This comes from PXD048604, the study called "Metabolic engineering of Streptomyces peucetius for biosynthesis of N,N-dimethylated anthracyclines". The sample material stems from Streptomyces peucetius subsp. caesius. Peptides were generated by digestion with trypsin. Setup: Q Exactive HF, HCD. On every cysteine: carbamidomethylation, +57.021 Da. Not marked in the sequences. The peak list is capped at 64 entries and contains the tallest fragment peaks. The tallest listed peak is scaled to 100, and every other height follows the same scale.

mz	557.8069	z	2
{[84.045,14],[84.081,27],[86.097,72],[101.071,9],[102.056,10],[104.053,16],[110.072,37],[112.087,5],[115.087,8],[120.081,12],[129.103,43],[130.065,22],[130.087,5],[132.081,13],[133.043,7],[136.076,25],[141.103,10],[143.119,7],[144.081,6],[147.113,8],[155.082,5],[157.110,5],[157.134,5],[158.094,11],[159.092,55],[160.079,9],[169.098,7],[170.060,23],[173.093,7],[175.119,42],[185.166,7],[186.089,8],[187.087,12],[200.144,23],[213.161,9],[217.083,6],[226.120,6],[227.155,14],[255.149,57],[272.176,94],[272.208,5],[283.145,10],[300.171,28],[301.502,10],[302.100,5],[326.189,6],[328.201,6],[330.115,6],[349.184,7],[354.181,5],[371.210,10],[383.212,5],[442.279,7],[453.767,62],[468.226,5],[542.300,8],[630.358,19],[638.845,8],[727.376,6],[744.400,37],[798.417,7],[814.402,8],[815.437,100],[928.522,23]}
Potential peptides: {"WLANAPLSSR": 0.99}
Molecular formula: C50H79N15O14
Error: +5.5 ppm
Bonds covered: 6 of 9
What each peak is: 175.12 (y1), 349.18 (y3), 630.36 (y6), 744.40 (y7), 815.44 (y8), 928.52 (y9), 300.17 (b2), 371.21 (b3), 157.11 (y1-18), 158.09 (y1-17), 542.30 (y5-17), 727.38 (y7-17), 798.42 (y8-17), 468.23 (b4-17), 272.18 (a2), 141.10 (int AP-28), 169.10 (int AP), 186.09 (int AN), 354.18 (int ANAP), 86.10 (L/I immonium), 112.09 (R-17 immonium), 159.09 (W immonium)